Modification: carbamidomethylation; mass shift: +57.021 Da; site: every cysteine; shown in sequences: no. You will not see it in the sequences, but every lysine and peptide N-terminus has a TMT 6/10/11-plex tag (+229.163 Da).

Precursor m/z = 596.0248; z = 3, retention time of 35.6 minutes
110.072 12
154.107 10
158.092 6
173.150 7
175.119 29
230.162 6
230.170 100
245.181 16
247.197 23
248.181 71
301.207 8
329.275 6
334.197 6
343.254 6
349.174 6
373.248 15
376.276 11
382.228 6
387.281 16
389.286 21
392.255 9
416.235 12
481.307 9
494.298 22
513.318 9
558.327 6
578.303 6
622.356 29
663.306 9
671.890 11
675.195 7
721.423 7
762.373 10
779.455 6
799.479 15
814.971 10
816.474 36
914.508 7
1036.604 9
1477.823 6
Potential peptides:
- ADKVDQQVVAVR [99%]
Elemental formula: C72[13C]8H138N20[15N]2O23; Matched intensity: 41%; Backbone bonds with an ion: 9 of 11; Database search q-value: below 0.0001; Organism: Synechococcus elongatus; Residues whose order the peaks leave open: K3-V4, A10-V11
Fragment ions:
175.119: y1
799.479: y7
914.508: y8
301.207: b1
416.235: b2
494.298: b5^2+
558.327: b6^2+
622.356: b7^2+
671.890: b8^2+
721.423: b9^2+
158.092: y1-NH3
230.170: tag ion

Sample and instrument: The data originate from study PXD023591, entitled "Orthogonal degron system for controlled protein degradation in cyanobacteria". Source organism: Synechococcus elongatus PCC 7942 = FACHB-805. Recorded for this sample: strain: PCC 7942; method: TMT labelling, nanoLC-MS/MS Q Exactive HF-X, HCD DDA; mixed conditions: uninduced, 2 h induced, 4 h induced degron system (3 replicates each). Enzymatic digestion was performed using trypsin.